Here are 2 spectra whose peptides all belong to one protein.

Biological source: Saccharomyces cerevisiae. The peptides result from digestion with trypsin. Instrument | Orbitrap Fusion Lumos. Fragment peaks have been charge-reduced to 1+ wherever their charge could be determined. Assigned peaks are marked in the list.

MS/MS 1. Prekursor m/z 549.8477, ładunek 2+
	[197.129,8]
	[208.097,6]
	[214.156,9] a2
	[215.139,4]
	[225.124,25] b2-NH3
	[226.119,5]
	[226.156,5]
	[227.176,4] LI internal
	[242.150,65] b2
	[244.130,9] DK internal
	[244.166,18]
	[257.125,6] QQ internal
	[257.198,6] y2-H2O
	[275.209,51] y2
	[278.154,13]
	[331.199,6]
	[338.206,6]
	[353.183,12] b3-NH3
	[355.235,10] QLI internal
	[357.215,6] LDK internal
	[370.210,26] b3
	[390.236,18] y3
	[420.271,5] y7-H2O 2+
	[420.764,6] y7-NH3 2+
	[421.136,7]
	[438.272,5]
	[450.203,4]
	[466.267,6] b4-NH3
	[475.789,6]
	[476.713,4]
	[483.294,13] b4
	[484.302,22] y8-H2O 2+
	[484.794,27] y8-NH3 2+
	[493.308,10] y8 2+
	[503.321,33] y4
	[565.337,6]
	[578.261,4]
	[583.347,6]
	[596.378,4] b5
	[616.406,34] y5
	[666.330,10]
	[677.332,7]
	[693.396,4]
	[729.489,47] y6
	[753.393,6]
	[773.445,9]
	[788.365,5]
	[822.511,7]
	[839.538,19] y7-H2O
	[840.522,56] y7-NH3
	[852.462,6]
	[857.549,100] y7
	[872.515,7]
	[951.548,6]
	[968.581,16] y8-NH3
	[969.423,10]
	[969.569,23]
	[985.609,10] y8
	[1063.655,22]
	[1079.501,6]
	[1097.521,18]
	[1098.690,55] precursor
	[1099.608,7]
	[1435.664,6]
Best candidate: LQQLILDKK (near certain)

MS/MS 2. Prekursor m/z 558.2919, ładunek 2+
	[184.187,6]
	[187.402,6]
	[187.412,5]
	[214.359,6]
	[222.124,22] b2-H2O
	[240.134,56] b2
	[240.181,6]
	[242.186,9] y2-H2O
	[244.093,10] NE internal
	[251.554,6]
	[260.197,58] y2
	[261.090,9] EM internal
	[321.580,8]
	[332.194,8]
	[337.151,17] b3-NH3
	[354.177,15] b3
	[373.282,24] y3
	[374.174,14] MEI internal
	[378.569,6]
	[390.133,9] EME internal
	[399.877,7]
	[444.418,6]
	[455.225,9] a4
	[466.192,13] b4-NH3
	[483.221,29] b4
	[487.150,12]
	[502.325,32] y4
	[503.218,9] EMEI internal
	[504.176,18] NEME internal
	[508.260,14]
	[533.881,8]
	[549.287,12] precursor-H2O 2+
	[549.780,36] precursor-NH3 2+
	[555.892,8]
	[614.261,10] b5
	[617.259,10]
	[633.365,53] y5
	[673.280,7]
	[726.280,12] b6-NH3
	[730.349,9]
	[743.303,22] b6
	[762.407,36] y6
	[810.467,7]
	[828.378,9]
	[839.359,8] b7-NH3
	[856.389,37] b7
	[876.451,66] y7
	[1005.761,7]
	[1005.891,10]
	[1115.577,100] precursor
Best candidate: [Gln->pyro-Glu]-QKNEMEILK (near certain)

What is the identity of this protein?
ARF guanine-nucleotide exchange factor 2 (GEA2, P39993).

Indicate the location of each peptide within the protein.
QKNEMEILK (547-555), LQQLILDKK (1401-1409).

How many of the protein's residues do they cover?
Together they cover 18 out of 1459 residues (1%).